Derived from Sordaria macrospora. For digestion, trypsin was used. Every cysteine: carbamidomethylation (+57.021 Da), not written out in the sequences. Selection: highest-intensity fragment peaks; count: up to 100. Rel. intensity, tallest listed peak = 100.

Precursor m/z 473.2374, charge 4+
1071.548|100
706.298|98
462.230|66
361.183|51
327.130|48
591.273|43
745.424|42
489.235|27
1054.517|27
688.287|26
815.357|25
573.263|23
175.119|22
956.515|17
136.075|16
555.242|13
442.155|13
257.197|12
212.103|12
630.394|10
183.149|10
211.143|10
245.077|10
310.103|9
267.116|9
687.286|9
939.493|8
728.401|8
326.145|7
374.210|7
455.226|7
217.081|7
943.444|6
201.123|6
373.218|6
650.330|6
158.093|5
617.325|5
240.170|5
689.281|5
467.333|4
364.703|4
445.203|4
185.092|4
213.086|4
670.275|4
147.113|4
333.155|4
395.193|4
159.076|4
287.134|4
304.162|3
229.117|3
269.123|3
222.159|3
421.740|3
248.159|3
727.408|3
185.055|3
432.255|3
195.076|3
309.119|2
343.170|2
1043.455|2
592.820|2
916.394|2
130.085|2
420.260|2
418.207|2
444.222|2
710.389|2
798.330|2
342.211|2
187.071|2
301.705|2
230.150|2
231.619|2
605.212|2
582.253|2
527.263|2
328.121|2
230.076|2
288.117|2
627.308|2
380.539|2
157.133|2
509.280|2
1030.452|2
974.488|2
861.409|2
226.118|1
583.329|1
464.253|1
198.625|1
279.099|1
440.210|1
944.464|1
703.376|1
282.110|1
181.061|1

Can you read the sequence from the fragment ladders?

Converting the precursor at m/z 473.2374 (4+) to neutral mass gives 1888.920 Da.

y series read C-terminus first; origin at water plus a proton (19.018):
y1 175.119: +156.101 = R
y2 304.162: +129.043 = E
y3 361.183: +57.021 = G
y4 462.230: +101.047 = T
y5 591.273: +129.043 = E
y6 706.298: +115.025 = D
Beyond the last y ion, up to the whole peptide (MH+): 1183.63 = an unread stretch

With a proton (1.007) as the starting point, the b ladder from the N-terminus reads:
b2 257.197: +256.190 = maybe K + K
b4 467.333: +210.136 = tentatively L/I + P, order unknown
b5 630.394: +163.061 = Y
b6 745.424: +115.030 = D
b8 956.515: +211.091 = tentatively N + P, order unknown
b9 1071.548: +115.033 = D

From b 1071.548, y 706.298 and the neutral mass: 113.09 = L/I

That gives [256.190][210.136]YD[211.091]DLDETGER; these steps do not settle the rest. Mass does not tell L from I, so L stands for either.

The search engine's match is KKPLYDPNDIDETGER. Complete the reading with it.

256.190: KK, 256.190 by calculation
210.136: PL, 210.137 by calculation
211.091: PN, 211.096 by calculation
The peptide's calculated mass is 1888.917 Da.

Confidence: very high
Peak annotations: 136.075 Imm-Y; 158.093 y_1-NH3; 159.076 internal TG; 175.119 y_1; 183.149 internal PL-CO; 185.092 internal DP-CO; 187.071 internal GE; 201.123 internal DI-CO; 211.143 internal PL; 212.103 internal PN; 213.086 internal DP; 217.081 internal DE-CO; 229.117 internal DI; 230.076 internal ND; 231.619 y_4^2+; 240.170 b_2-NH3; 245.077 internal DE; 257.197 b_2; 279.099 internal YD; 287.134 y_2-NH3; 288.117 internal ETG; 304.162 y_2; 327.130 internal DPN; 343.170 y_3-H2O; 361.183 y_3; 364.703 b_6-NH3^2+; 373.218 b_6^2+; 374.210 internal PLY; 421.740 b_7^2+; 440.210 internal PNDI; 442.155 internal DPND; 444.222 y_4-H2O; 445.203 y_4-NH3; 462.230 y_4; 467.333 b_4; 489.235 internal PLYD; 527.263 b_9-H2O^2+; 555.242 internal PNDID; 573.263 y_10^2+; 591.273 y_5; 592.820 b_10^2+; 630.394 b_5; 650.330 b_11^2+; 688.287 y_6-H2O; 689.281 y_6-NH3; 706.298 y_6; 727.408 b_6-H2O; 728.401 b_6-NH3; 745.424 b_6; 916.394 y_8-H2O; 939.493 b_8-NH3; 956.515 b_8; 1030.452 y_9-H2O; 1054.517 b_9-NH3; 1071.548 b_9